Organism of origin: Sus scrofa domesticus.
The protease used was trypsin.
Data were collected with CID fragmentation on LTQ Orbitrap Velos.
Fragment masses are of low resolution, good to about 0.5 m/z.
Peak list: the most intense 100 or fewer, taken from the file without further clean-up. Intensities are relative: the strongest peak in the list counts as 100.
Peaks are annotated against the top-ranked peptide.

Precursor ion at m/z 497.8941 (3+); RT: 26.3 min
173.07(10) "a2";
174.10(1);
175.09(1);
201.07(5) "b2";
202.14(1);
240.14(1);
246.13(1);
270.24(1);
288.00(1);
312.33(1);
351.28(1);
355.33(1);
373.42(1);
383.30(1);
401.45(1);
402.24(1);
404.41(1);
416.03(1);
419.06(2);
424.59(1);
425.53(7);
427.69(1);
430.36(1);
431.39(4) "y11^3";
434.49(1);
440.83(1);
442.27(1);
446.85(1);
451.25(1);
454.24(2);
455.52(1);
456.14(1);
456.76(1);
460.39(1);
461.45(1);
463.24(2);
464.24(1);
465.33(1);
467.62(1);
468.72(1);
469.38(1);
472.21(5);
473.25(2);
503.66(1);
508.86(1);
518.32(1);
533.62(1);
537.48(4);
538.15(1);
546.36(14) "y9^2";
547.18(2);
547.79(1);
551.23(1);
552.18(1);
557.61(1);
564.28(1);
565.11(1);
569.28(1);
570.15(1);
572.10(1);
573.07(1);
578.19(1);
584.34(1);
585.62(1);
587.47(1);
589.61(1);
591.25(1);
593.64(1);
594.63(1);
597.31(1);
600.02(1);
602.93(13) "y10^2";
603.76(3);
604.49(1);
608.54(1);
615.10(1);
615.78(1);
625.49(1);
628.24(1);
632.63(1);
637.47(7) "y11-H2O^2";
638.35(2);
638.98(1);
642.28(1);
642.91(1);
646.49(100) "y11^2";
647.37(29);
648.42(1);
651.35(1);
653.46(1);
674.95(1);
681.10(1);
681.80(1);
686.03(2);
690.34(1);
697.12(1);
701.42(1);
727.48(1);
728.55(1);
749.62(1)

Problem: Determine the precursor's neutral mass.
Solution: 1490.660 Da, calculated as (m/z − 1.00728) × 3.

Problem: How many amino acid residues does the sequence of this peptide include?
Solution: Number of residues: 13.

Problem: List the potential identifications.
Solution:
* SLSLEC(cam)THC(cam)TAGR (firm, 99%)

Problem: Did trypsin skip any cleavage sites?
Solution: None were missed.